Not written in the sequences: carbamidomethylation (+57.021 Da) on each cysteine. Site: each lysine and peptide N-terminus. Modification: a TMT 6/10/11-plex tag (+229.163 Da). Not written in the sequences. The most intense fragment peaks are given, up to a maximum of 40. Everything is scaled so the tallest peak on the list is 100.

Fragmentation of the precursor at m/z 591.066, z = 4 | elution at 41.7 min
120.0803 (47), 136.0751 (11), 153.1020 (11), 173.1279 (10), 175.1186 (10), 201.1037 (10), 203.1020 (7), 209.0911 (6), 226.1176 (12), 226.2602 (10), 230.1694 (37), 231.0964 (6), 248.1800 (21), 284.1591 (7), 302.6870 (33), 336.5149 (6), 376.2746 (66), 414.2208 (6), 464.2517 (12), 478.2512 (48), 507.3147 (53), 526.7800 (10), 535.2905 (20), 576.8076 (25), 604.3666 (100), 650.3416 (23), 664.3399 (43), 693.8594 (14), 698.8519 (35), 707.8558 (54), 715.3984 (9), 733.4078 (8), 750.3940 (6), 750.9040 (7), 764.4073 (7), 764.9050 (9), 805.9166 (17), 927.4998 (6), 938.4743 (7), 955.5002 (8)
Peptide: SRPPCQPQFSLTEPMK
Reliability: very high
PTMs: only the fixed ones | Formula: C98[13C]8H171N25[15N]2O29S2 | Intensity explained: 73% | Precursor neutral mass: 2360.235 Da | Cleavage: one end was not made by the enzyme | Residues whose order the peaks leave open: S1-C5, Q8-F9, L11-T12
What each peak is:
  120.0803 immonium F
  203.1020 internal-TE-CO
  226.1176 internal-QP
  230.1694 cleaved tag
  231.0964 internal-TE
  302.6870 y3++
  376.2746 y1
  414.2208 b5++
  478.2512 b6++
  507.3147 y2
  526.7800 b7++
  604.3666 y3
  664.3399 b9++
  698.8519 b10-H2O++
  707.8558 b10++
  715.3984 y4-H2O
  733.4078 y4
  805.9166 b12-H2O++
  927.4998 a6
  938.4743 b6-NH3
  955.5002 b6

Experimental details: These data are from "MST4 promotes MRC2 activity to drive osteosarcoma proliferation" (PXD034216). Origin (species): Homo sapiens. Sample details: strain: SaOS-2; material: osteosarcoma cells; tmt mix: MST4 overexpression and empty vector control, three replicates each. The digest was prepared with trypsin. MS/MS on Orbitrap Fusion, fragmentation by HCD.